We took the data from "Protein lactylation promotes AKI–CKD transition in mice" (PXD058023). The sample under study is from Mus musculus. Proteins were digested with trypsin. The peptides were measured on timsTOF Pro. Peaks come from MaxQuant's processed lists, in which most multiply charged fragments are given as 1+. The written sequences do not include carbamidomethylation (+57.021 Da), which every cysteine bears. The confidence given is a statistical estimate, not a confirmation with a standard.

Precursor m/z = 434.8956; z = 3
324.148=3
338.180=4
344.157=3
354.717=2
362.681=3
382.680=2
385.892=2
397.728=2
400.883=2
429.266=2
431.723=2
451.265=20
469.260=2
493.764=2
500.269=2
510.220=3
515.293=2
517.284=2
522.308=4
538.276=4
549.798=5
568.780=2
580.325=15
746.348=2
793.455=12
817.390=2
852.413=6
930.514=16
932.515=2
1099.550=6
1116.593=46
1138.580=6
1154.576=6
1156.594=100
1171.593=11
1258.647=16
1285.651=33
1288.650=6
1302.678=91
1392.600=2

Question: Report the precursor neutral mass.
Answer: (m/z − 1.00728) × 3 = 1301.665 Da.

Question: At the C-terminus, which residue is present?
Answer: That is arginine (R).

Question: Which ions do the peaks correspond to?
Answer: 338.180 y2, 451.265 y3, 522.308 y4, 793.455 y6, 930.514 y7, 1116.593 y8, 510.220 b3, 362.681 b4^2, 852.413 b6, 382.680 b5-NH3^2, 1302.678 precursor, 538.276 internal-WHK[+86.0368]

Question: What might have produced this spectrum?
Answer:
1. WWHK[+86.0368]GALYR, 90%

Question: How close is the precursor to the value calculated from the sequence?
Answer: The computed m/z is 434.8963; the error is therefore -1.5 ppm.

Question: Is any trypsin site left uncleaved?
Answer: Missed sites: 0.

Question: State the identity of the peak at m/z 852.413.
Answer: m/z 852.413 corresponds to b6, i.e. the first 6 residues (WWHKGA), charge 1+.